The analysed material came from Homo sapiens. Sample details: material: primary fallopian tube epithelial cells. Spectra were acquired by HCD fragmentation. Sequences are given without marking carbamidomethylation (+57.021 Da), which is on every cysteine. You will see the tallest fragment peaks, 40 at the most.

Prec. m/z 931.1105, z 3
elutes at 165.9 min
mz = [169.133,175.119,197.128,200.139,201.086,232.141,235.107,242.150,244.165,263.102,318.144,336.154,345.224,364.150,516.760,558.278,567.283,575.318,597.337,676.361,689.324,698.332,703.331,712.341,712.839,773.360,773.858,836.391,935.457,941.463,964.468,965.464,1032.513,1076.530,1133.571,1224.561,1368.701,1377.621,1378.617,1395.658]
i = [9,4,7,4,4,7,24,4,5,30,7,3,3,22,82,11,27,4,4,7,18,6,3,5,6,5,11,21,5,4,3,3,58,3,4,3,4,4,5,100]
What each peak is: y1 +R at 175.119, y2 +G at 232.141, y3 +L at 345.224, y5 +TE at 575.318, y6 +T at 676.361, y7 +C at 836.391, y8 +V at 935.457, y9 +P at 1032.513, y9++ at 516.760, y10 +T at 1133.571, y10++ at 567.283, y12 +DF at 1395.658, y12++ at 698.332, y12-NH3 at 1378.617, y12-H2O++ at 689.324, int. PV-CO at 169.133, int. PV at 197.128, int. FS at 235.107, int. DF at 263.102, int. DFT at 364.150
Proposed peptide: [Carbamyl]-GDSWGILFSHPRDFTPVCTTELGR (90%)
Modifications: carbamylation on the N-terminus | Elemental formula: C123H183N35O38S | Error: -3.1 ppm | Share of listed intensity explained: 82% | Bond coverage: 10 of 23 | Protein match: Peroxiredoxin-6 (PRDX6, P30041) | Stretches of unproven order: G1-R12, D13-F14, T20-E21